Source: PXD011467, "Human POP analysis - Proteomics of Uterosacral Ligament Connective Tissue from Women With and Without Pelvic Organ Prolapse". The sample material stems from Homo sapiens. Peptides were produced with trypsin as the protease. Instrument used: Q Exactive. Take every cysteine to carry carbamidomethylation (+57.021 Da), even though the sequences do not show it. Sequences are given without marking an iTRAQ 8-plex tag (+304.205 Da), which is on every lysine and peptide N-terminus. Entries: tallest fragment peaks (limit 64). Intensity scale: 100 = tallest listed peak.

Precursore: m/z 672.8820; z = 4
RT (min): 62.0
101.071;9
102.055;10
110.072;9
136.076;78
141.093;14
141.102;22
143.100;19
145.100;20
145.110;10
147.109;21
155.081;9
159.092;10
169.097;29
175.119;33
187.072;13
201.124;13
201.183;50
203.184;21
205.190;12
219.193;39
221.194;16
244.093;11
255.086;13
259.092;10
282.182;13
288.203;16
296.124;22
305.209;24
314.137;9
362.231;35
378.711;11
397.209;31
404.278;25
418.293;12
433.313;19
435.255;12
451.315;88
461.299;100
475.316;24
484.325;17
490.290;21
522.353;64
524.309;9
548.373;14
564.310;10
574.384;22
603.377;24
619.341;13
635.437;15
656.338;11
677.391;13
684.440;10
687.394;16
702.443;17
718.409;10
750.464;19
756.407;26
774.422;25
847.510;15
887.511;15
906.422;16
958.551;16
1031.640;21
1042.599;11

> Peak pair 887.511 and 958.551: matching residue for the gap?
The gap comes to 71.040. The residue that fits is alanine (A), residue mass 71.037.

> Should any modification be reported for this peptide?
Negative.

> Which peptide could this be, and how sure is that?
GVPESLASGEGAGAGLPALDLAK (prob. 99%)

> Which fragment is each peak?
102.06 immonium E, 244.09 GEG internal, 282.18 LPA internal, 305.21 intact tag, 362.23 b1, 397.21 PALD internal, 451.32 y1, 461.30 b2, 522.35 y2, 635.44 y3, 687.39 b4, 750.46 y4, 756.41 b5-H2O, 774.42 b5, 887.51 b6, 958.55 b7, 1031.64 y7

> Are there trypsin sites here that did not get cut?
Zero missed sites.